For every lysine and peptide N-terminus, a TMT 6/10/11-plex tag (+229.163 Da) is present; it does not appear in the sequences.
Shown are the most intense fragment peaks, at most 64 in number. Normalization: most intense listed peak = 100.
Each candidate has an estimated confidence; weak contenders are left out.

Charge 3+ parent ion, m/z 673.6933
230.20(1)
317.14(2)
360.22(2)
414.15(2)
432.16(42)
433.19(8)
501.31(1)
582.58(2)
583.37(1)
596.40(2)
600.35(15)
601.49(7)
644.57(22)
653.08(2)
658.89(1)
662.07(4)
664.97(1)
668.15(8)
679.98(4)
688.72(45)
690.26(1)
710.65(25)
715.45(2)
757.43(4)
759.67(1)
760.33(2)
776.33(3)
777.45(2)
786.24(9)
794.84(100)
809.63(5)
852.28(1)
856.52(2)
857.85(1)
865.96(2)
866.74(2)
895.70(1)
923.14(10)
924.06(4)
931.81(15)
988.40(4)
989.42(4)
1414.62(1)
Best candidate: SDPDLVAQNIDVVLNR and a sodium ion in place of a proton (+21.982 Da), position not fixed by the fragments, probability 0.40
Explained peaks: 794.84 (y14^2+), 688.72 (y12^2+), 432.16 (b2), 710.65 (b11^2+), 600.35 (y5), 923.14 (b15^2+), 433.19 (b2 iso1), 601.49 (y5 iso1), 809.63 (b13^2+), 757.43 (b5), 760.33 (b12^2+), 317.14 (b1)

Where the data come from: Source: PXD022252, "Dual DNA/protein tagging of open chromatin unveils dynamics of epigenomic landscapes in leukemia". Origin (species): Homo sapiens. The digesting enzyme was trypsin. Measured on LTQ Orbitrap (CID). Fragments were measured at unit resolution, so match them within 0.5 m/z.